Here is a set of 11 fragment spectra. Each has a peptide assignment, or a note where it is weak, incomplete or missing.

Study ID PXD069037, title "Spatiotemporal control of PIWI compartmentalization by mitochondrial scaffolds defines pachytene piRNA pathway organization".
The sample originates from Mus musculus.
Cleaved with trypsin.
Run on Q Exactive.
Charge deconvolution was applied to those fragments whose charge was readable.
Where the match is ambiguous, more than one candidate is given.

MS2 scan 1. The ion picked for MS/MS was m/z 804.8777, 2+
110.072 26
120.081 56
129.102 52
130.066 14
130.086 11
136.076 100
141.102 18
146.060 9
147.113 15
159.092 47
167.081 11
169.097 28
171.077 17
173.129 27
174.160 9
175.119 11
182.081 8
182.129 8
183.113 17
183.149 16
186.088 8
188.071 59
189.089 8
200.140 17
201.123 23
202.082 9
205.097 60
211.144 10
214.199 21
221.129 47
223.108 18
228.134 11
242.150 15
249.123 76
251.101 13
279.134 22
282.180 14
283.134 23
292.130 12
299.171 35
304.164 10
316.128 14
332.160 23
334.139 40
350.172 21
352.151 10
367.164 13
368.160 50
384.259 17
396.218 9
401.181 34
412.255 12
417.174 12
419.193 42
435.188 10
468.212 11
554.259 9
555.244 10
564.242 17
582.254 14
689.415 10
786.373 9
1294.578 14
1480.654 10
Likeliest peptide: KWDEFEDLLEER
Probability: 0.90
Monoisotopic mass: 1607.7468 Da
Intensity explained: 10%
Bond coverage: 4 of 11
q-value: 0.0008
Protein's organism: Mus musculus
Assignments:
120.081  imm. F
159.092  imm. W
175.119  y1+
304.164  y2+
1294.578  y10+
1480.654  y11+

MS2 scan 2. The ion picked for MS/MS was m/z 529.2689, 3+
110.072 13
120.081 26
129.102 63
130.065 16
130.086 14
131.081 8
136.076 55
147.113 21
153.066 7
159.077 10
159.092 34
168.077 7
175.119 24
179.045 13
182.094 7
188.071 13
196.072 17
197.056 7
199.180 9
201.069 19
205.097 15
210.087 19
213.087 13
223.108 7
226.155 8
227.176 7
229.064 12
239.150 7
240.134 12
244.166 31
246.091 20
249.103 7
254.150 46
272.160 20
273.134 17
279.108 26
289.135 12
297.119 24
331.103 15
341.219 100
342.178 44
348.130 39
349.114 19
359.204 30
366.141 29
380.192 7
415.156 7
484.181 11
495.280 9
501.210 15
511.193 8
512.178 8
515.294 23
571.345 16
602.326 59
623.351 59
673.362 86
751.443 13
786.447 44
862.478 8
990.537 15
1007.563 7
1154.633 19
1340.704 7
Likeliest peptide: MNWFQQKPGQPPK
Probability: 0.99
Monoisotopic mass: 1584.7871 Da
Intensity explained: 34%
Bond coverage: 8 of 12
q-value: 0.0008
Assignments:
120.081  imm. F
129.102  y1-H2O+
130.086  y1-NH3+
147.113  y1+
159.092  imm. W
226.155  y2-H2O+
229.064  b2-NH3+
244.166  y2+
246.091  b2+
341.219  y3+
380.192  internal PGQP
623.351  y6+
751.443  y7+
862.478  y8-NH3+
990.537  y9-NH3+
1007.563  y9+
1154.633  y10+
1340.704  y11+

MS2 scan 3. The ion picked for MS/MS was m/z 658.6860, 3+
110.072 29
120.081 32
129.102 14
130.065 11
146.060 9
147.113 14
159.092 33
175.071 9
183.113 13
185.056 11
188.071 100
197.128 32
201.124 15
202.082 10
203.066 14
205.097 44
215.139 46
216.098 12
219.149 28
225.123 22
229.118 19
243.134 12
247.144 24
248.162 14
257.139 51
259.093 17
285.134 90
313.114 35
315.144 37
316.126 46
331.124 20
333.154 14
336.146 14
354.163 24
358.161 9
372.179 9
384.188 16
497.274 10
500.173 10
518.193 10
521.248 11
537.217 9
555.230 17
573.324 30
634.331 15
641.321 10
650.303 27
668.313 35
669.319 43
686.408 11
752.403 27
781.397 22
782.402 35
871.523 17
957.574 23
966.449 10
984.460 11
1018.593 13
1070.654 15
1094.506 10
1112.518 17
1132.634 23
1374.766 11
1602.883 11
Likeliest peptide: ELEVEEINFGKLPEVTK
Probability: 0.99
Monoisotopic mass: 1973.0357 Da
Intensity explained: 24%
Bond coverage: 11 of 16
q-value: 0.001
Protein's organism: Mus musculus
Assignments:
120.081  imm. F
129.102  y1-H2O+
147.113  y1+
215.139  a2+
225.123  b2-H2O+
243.134  b2+
248.162  y2+
354.163  b3-H2O+
358.161  internal EVE
372.179  b3+
573.324  y5+
686.408  y6+
752.403  y13++
871.523  y8+
1018.593  y9+
1132.634  y10+
1374.766  y12+
1602.883  y14+

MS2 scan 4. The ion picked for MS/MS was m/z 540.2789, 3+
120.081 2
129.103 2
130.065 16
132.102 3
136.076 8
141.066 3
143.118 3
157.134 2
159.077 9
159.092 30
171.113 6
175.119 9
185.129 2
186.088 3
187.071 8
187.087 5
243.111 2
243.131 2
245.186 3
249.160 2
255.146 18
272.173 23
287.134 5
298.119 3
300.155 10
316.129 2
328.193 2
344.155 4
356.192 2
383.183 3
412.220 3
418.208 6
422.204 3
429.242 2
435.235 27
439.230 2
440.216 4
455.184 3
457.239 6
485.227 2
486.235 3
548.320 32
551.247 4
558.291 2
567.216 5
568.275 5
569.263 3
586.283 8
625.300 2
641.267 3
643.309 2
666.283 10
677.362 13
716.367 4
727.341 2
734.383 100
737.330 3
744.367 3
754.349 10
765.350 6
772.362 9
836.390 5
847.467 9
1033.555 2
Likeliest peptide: TGQGLEWIGEIYPR
Probability: 0.99
Monoisotopic mass: 1617.8151 Da
Intensity explained: 80%
Bond coverage: 12 of 13
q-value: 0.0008
Assignments:
136.076  imm. Y
141.066  b2-H2O+
143.118  internal GL-CO
159.077  b2+
159.092  imm. W
171.113  internal GL
175.119  y1+
186.088  internal GQ
187.071  internal GE
243.111  internal GQG
255.146  y2-NH3+
272.173  y2+
287.134  b3+
298.119  internal EW-H2O
300.155  internal GLE
316.129  internal EW
344.155  b4+
356.192  internal GQGL
418.208  y3-NH3+
429.242  a5+
435.235  y3+
439.230  b5-H2O+
440.216  b5-NH3+
457.239  b5+
486.235  internal GLEW
548.320  y4+
558.291  a6+
568.275  b6-H2O+
586.283  b6+
677.362  y5+
716.367  y6-H2O+
734.383  y6+
744.367  a7+
754.349  b7-H2O+
772.362  b7+
847.467  y7+
1033.555  y8+

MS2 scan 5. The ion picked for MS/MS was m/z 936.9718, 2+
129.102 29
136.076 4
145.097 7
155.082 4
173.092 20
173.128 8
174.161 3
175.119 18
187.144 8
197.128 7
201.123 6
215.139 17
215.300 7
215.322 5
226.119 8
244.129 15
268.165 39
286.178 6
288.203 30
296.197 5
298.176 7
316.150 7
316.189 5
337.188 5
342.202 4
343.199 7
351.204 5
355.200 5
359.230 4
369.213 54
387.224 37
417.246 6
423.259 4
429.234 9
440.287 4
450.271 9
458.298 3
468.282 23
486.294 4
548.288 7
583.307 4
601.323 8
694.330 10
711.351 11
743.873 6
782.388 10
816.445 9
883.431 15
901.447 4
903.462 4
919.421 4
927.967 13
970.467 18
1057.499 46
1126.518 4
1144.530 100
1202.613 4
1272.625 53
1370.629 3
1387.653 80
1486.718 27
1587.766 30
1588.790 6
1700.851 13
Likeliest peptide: ATLTVDKSSSTAYMELR
Probability: 0.95
Monoisotopic mass: 1871.9299 Da
Intensity explained: 87%
Bond coverage: 16 of 16
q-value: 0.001
Assignments:
136.076  imm. Y
145.097  a2+
155.082  b2-H2O+
173.092  b2+
173.128  internal TV-CO
175.119  y1+
187.144  internal TL-CO
197.128  internal TL-H2O
201.123  internal TV
215.139  internal TL
244.129  internal DK
268.165  b3-H2O+
286.178  b3+
288.203  y2+
298.176  internal TLT-H2O
316.150  internal TVD
316.189  internal TLT
343.199  internal VDK
359.230  a4+
369.213  b4-H2O+
387.224  b4+
417.246  y3+
429.234  internal LTVD
458.298  a5+
468.282  b5-H2O+
486.294  b5+
548.288  y4+
583.307  b6-H2O+
601.323  b6+
694.330  y12++
711.351  y5+
782.388  y6+
816.445  b8+
883.431  y7+
901.447  y16++
927.967  parent-H2O++
970.467  y8+
1057.499  y9+
1126.518  y10-H2O+
1144.530  y10+
1272.625  y11+
1370.629  y12-NH3+
1387.653  y12+
1486.718  y13+
1587.766  y14+
1700.851  y15+

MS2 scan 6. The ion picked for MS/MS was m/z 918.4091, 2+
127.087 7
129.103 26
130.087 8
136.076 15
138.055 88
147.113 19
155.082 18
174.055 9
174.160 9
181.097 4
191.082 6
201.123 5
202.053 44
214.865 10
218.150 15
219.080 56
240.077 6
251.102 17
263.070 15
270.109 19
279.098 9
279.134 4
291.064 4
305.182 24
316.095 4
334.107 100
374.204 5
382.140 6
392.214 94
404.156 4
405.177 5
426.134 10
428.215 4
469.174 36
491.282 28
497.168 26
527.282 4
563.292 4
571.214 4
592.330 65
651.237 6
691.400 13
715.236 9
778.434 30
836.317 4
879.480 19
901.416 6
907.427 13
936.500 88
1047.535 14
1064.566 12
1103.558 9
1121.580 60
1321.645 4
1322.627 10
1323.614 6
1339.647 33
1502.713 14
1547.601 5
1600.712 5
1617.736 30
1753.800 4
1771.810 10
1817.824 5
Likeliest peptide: unassigned

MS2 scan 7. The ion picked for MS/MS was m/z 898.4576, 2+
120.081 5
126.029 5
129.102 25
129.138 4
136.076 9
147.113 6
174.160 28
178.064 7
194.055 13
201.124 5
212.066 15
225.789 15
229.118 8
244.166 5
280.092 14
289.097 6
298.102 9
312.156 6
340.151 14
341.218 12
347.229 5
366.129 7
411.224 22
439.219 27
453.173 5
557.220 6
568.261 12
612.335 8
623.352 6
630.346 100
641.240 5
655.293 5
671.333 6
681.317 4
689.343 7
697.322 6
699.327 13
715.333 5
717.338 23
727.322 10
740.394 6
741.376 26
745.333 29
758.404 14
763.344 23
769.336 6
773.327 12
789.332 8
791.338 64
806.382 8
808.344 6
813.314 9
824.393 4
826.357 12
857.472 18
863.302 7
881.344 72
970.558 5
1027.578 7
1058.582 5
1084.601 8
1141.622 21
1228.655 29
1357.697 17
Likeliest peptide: (ac)-EPAVESAPVGAQASKQGK
Probability: 0.50
Assignments:
129.102  y1-H2O+
147.113  y1+
312.156  a3+
340.151  b3+
411.224  a4+
439.219  b4+
568.261  b5+
655.293  b6+
1228.655  y13+
1357.697  y14+

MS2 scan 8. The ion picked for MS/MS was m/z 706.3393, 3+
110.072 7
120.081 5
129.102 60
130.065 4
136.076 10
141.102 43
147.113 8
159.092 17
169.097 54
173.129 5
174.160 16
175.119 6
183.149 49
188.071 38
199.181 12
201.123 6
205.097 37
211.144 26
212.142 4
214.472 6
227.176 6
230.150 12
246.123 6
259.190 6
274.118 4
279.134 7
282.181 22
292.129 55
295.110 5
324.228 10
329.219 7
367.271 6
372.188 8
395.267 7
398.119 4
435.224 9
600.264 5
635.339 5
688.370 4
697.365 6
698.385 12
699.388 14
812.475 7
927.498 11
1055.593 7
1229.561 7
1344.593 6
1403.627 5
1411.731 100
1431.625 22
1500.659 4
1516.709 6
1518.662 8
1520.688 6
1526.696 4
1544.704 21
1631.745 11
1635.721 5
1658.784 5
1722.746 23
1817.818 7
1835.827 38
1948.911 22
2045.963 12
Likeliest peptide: not identified

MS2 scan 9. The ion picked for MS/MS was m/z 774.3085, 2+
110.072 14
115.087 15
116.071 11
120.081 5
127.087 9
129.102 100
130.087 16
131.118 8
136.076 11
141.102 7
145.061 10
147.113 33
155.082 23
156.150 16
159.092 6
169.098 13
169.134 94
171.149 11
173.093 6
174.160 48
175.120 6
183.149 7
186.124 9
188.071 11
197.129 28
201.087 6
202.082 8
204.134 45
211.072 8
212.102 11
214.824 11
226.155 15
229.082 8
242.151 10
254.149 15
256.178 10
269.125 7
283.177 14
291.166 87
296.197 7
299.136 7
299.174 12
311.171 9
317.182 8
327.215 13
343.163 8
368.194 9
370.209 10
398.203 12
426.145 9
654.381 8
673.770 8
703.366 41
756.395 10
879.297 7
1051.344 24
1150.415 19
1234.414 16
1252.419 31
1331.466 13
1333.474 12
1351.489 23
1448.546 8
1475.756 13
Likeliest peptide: not identified

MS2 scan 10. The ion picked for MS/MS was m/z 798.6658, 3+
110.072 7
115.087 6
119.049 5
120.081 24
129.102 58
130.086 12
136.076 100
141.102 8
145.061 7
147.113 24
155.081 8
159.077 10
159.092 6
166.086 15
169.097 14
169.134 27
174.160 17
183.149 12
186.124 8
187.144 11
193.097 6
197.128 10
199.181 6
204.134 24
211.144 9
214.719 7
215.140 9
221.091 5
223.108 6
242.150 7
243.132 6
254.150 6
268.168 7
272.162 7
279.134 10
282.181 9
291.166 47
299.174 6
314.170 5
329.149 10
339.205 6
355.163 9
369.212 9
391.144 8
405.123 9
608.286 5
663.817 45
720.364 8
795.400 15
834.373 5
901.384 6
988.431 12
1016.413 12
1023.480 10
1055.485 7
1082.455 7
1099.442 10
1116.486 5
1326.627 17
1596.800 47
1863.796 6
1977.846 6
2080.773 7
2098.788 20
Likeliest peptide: none found

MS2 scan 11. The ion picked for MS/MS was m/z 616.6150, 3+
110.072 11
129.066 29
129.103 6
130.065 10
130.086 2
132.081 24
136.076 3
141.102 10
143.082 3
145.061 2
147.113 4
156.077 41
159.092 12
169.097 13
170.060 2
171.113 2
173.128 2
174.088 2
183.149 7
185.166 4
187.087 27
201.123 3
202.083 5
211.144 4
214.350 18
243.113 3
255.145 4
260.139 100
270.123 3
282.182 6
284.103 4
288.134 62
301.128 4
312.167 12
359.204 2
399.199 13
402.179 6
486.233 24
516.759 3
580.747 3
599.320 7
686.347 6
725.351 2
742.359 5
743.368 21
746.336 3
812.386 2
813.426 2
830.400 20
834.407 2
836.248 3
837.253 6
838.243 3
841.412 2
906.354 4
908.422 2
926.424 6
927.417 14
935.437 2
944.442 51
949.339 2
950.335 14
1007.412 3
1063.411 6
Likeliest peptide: ADRWVNVTC(cam)EEESPR
Probability: 0.70
Assignments:
159.092  imm. W
255.145  y2-NH3+
359.204  y3+
742.359  b6+
746.336  y6+
906.354  y7+
1007.412  y8+